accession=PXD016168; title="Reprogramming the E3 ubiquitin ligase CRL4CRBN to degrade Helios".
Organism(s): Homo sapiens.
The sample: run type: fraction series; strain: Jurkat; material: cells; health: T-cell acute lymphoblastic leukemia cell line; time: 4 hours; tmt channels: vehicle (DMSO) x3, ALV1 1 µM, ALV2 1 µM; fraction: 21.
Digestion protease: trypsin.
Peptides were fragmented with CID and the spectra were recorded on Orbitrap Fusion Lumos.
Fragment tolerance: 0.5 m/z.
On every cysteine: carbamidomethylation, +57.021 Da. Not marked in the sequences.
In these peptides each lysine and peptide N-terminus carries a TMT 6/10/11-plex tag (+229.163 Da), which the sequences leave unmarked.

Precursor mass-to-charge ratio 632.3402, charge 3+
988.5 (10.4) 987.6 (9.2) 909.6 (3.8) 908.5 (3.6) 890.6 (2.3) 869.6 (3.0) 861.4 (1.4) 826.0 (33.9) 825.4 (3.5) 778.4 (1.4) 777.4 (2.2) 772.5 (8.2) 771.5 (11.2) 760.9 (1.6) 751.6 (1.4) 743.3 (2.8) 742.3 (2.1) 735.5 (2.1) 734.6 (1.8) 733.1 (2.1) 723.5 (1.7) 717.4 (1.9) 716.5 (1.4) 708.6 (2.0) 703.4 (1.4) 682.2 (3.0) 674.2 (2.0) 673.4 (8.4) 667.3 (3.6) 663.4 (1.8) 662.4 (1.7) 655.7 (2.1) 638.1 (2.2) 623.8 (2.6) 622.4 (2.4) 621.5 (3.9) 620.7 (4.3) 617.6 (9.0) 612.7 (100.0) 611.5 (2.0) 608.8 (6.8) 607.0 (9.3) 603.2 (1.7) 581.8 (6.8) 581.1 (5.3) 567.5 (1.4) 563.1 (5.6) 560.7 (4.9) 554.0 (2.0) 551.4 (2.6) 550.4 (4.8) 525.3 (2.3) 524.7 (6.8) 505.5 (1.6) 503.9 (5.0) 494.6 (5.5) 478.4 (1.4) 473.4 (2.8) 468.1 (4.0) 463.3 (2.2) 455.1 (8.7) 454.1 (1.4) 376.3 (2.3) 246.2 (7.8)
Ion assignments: [(246.2, "y2"), (777.4, "y7"), (987.6, "y9"), (612.7, "y11++"), (771.5, "b5"), (908.5, "b6"), (455.1, "b6++"), (617.6, "b9++"), (778.4, "y7 M+1")]
ID: TFPPVHPLDVMADAR
Estimated confidence: very high, 99%
PTMs: only the fixed ones | Elemental formula: C83[13C]4H136N21[15N]O23S | Monoisotopic mass: 1893.9974 Da | Error: +0.7 ppm | Explained intensity: 42% | Backbone bonds with an ion: 6 of 14 | Measured neutral mass: 1893.999 Da